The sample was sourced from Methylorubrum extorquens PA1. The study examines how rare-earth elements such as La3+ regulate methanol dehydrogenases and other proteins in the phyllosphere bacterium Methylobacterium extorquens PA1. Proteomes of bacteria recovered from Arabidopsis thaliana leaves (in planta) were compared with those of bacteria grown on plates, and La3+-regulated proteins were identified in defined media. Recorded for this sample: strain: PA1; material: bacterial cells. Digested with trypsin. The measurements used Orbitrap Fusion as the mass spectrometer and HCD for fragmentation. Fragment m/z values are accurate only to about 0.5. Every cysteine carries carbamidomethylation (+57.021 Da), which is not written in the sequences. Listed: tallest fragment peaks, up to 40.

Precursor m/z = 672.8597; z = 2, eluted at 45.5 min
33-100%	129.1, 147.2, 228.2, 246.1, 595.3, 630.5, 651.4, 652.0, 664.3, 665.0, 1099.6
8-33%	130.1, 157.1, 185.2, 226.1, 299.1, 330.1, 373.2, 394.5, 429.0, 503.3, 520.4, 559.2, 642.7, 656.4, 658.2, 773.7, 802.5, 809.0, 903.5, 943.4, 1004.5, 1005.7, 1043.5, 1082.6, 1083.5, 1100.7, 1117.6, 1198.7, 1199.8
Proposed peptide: [Carbamyl]-LALTDREQEVK
Confidence: probable, 85%
Runners-up: something else, outside chance, 15%
Molecular formula: C56H97N17O21
Calculated monoisotopic mass: 1343.7045 Da
Precursor mass error: +0.3 ppm
Order not fixed by the main ion series: D5-E7, Q8-E9
Peak annotations:
147.2 y(1)
246.1 y(2)
503.3 y(4)
903.5 y(7)
1004.5 y(8)
1117.6 y(9)
559.2 y(9)++
595.3 y(10)++
157.1 b(1)
228.2 b(2)
1099.6 b(9)
1198.7 b(10)
1082.6 b(9)-NH3
129.1 a(1)
664.3 precursor-H2O++
1005.7 y(8) isotope
1083.5 b(9)-NH3 isotope
1100.7 b(9) isotope
1199.8 b(10) isotope